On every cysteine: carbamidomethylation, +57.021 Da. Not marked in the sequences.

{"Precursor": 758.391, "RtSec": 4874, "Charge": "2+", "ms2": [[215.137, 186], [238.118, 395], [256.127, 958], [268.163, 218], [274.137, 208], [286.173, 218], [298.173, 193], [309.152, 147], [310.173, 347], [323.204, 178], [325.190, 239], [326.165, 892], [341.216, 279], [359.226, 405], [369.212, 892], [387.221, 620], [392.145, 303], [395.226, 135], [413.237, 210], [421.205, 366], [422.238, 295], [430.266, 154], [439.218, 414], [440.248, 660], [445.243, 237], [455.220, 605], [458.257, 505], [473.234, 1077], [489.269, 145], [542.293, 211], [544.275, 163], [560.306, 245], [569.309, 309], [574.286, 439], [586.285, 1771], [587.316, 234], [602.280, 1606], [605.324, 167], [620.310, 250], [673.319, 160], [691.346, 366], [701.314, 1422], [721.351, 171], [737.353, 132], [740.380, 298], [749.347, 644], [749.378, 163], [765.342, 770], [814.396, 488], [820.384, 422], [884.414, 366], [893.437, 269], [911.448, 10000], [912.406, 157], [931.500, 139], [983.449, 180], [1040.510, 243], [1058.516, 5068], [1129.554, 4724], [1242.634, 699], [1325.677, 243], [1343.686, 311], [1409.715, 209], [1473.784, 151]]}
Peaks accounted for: 215.137 is TI internal, 256.127 is b3-H2O, 268.163 is TIA-H2O internal, 274.137 is b3, 286.173 is TIA internal, 310.173 is y2, 359.226 is a4, 369.212 is b4-H2O, 387.221 is b4, 392.145 is DFE internal, 421.205 is y3-H2O, 430.266 is a5, 439.218 is y3, 440.248 is b5-H2O, 458.257 is b5, 473.234 is FPID internal, 586.285 is y4, 587.316 is b6-H2O, 602.280 is PIDFE internal, 605.324 is b6, 701.314 is y5, 749.378 is precursor-H2O 2+, 765.342 is PIDFEY internal, 814.396 is y6, 893.437 is y7-H2O, 911.448 is y7, 1040.510 is y8-H2O, 1058.516 is y8, 1129.554 is y9, 1242.634 is y10, 1325.677 is y11-H2O, 1343.686 is y11
Candidates, best first:
- ATTIAFPIDFEYK	0.99
Mods: none
Molecular formula: C73H106N14O21
Monoisotopic mass: 1514.7657 Da
Bonds covered: 10 of 12
Measured neutral mass: 1514.767 Da
Residues whose order the peaks leave open: A1-T2, Y12-K13

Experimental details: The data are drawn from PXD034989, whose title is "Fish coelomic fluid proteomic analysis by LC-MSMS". The digesting enzyme was trypsin. The peptides were measured on timsTOF Pro.